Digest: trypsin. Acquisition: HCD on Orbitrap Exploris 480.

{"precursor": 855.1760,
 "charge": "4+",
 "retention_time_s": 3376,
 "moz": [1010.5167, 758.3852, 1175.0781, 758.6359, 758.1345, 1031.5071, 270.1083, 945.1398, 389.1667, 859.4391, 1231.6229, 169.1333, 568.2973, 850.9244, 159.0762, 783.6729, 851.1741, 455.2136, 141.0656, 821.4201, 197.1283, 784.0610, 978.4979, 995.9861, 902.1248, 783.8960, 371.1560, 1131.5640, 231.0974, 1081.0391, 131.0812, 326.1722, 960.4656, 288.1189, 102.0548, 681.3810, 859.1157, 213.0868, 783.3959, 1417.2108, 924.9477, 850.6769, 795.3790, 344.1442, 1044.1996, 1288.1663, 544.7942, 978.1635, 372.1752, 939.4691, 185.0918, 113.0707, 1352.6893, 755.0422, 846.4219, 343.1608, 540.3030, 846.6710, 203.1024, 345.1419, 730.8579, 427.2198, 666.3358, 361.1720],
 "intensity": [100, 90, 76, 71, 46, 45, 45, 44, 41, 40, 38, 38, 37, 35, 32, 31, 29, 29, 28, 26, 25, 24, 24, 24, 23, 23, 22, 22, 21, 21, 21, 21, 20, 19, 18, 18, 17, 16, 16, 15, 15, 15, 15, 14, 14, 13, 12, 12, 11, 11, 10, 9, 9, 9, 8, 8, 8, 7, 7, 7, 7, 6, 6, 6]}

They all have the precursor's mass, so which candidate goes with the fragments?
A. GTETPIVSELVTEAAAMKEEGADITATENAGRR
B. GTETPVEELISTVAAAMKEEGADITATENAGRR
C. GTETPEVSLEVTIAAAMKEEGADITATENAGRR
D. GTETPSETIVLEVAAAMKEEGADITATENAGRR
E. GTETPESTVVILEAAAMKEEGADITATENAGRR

B - GTETPVEELISTVAAAMKEEGADITATENAGRR.

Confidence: confident, 99%
Explained peaks:
y(29)(3+): 1010.5167
y(23)(2+): 1175.0781
y(20)(2+): 1031.5071
b(3)-18: 270.1083
y(27)(3+): 945.1398
b(4): 389.1667
y(16)(2+): 859.4391
y(24)(2+): 1231.6229
PV-28 internal: 169.1333
PVEEL internal: 568.2973
p-17(4+): 850.9244
b(2): 159.0762
p-17(4+) isotope: 851.1741
PVEE internal: 455.2136
b(2)-18: 141.0656
y(24)(3+): 821.4201
PV internal: 197.1283
y(28)(3+) isotope: 978.4979
y(19)(2+): 995.9861
y(26)(3+): 902.1248
b(4)-18: 371.1560
y(22)(2+): 1131.5640
TE internal: 231.0974
y(21)(2+): 1081.0391
a(2): 131.0812
PVE internal: 326.1722
y(18)(2+): 960.4656
b(3): 288.1189
immonium E: 102.0548
PVEELI internal: 681.3810
y(25)(3+): 859.1157
TE-18 internal: 213.0868
y(30)(4+): 783.3959
y(27)(2+): 1417.2108
y(17)(2+): 924.9477
p-18(4+): 850.6769
y(15)(2+): 795.3790
y(30)(3+): 1044.1996
y(25)(2+): 1288.1663
y(10)(2+): 544.7942
y(28)(3+): 978.1635
EEL internal: 372.1752
y(26)(2+): 1352.6893
TE-28 internal: 203.1024
TEN internal: 345.1419
y(14)(2+): 730.8579
ETPV internal: 427.2198
y(13)(2+): 666.3358
a(4): 361.1720